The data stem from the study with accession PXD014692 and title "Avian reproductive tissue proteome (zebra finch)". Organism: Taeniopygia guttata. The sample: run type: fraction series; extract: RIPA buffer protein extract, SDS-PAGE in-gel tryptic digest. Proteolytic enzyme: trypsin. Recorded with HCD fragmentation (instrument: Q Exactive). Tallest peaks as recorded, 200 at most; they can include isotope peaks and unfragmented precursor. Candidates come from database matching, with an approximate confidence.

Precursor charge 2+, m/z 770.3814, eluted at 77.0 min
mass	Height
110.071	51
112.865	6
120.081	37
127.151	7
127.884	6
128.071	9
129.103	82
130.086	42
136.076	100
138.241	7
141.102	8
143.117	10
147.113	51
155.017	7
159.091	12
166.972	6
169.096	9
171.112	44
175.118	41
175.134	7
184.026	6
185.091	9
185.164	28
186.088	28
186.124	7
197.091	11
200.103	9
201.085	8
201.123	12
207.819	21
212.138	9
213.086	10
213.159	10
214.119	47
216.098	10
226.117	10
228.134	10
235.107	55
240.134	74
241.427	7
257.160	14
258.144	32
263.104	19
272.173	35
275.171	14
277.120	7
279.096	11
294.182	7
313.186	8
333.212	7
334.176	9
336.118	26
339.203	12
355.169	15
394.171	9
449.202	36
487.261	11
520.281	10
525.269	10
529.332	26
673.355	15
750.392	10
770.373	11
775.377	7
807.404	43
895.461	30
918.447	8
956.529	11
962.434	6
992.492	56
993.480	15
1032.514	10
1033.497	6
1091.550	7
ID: LGYDVGQGPQGLHQA, confident, 99%
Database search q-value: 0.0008
Protein's organism: Taeniopygia guttata
Order not fixed by the main ion series: L1-G2, G6-Q7, P9-Q10, G11-L12, H13-A15
Fragment annotation:
- 110.071: immonium H
- 136.076: immonium Y
- 143.117: a2
- 171.112: b2
- 200.103: y2-H2O
- 201.085: y2-NH3
- 334.176: b3
- 336.118: int. GYD
- 355.169: y3
- 449.202: b4
- 525.269: y5
- 750.392: y7
- 807.404: y8
- 918.447: y9-NH3
- 992.492: y10
- 1091.550: y11